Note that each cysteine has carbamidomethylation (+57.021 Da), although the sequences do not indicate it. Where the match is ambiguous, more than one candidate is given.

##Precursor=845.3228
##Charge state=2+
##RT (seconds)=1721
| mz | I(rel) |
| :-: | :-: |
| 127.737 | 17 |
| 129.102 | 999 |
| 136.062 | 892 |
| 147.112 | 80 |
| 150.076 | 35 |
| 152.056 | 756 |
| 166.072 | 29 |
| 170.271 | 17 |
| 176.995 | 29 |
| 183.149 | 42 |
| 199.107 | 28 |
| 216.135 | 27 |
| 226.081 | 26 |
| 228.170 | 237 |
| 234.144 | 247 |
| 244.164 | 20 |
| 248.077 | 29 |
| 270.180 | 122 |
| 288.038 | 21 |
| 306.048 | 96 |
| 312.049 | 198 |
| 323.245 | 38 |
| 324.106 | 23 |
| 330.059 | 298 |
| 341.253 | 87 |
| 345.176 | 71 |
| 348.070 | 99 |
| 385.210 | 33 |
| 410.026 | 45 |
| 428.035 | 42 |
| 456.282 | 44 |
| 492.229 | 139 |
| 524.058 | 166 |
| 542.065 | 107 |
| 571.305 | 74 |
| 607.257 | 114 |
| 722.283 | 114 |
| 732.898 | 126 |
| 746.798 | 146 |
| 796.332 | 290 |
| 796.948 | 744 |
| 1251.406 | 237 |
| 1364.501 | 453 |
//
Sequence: VKLDDDS(+79.97)DDDEESK
Certainty: confident, 99%
Modified residues: phosphorylation on S7; Elemental formula: C63H101N16O36P; Mass error: +0.5 ppm; Share of listed intensity explained: 46%; Backbone bonds with an ion: 9 of 13; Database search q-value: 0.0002; Observed mass: 1688.631 Da; Order not fixed by the main ion series: V1-K2, D6-D8
Matched peaks: y1-H2O at 129.102, y12-H3PO4 at 1364.501, parent-H3PO4(2+) at 796.332, y2 at 234.144, y11-H3PO4 at 1251.406, b2 at 228.170, y13-H3PO4(2+) at 746.798, y4 at 492.229, y6 at 722.283, y5 at 607.257, b3 at 341.253, y1 at 147.112, b5 at 571.305, y3-H2O at 345.176, b4 at 456.282, b3-H2O at 323.245, y2-H2O at 216.135

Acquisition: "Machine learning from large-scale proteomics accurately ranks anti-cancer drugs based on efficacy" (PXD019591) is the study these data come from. Species sampled: Homo sapiens. Experimental condition: material: cancer cell line. The protease used was trypsin. Spectrometer: Q Exactive Plus.